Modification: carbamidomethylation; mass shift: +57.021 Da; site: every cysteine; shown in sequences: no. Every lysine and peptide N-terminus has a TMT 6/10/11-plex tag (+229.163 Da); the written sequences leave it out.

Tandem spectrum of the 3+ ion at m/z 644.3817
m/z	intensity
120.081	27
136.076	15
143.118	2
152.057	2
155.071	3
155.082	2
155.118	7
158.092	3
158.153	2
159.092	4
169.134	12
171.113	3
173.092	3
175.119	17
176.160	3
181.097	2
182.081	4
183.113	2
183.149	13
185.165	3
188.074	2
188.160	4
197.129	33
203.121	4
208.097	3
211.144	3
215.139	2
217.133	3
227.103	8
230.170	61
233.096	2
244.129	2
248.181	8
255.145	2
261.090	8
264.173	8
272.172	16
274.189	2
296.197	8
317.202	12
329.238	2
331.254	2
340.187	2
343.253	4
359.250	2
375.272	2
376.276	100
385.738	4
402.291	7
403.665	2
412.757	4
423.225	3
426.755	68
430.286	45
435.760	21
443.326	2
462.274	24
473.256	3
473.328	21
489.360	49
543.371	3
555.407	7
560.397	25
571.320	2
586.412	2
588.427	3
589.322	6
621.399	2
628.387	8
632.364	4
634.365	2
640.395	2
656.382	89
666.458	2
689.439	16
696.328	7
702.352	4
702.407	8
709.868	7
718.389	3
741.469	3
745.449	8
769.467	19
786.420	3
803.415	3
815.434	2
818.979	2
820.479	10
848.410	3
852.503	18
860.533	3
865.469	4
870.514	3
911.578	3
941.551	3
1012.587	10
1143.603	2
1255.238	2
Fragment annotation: y1 376.276, b4 656.382, whole tag 230.170, y2 489.360, b2 430.286, IT-18 internal 197.129, y3 560.397, b5 769.467, b6-18 852.503, y4 689.439, LP-28 internal 183.149, b1 317.202, b8 1012.587, y5 820.479, ME internal 261.090, PE internal 227.103, a4 628.387, a2 402.291, b6 870.514, TA internal 173.092, b7 941.551, a5 741.469, y3-17 543.371, LP internal 211.144, AV internal 171.113, y1-17 359.250, AV-28 internal 143.118, ME-28 internal 233.096, TA-18 internal 155.082, TAA internal 244.129, LPE internal 340.187, IT internal 215.139
Top hit: SLPEITAAVMEALK
How sure: confident, 99%
Chemical formula: C81[13C]8H153N17[15N]2O25S | Matched intensity: 57% | Cleavages seen: 12 of 13 | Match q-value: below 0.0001 | Organism: Mus musculus

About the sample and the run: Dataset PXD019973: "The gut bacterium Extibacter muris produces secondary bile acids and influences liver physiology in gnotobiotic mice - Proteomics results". Sample from Mus musculus. Protein digestion was performed with trypsin. Acquisition was done on Q Exactive HF.